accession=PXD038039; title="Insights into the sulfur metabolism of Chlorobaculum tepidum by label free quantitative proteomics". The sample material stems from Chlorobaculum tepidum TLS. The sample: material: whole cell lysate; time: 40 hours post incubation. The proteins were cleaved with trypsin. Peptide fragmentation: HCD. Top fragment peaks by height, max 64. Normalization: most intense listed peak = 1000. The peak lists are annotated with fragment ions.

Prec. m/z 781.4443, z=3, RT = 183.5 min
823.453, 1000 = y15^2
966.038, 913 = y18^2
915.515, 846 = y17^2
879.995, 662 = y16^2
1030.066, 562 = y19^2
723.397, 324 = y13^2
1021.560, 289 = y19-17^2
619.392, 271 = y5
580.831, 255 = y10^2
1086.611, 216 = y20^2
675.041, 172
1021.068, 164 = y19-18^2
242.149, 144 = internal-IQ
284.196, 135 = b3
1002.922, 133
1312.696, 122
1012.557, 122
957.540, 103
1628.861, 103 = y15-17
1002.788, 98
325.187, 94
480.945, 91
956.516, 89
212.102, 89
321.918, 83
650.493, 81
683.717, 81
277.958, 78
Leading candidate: GLIQTAISLGVEGNRVDIFAIR, probability 0.90
Theoretical neutral mass: 2341.3118 Da; Bond coverage: 9 of 21; Precursor neutral mass: 2341.311 Da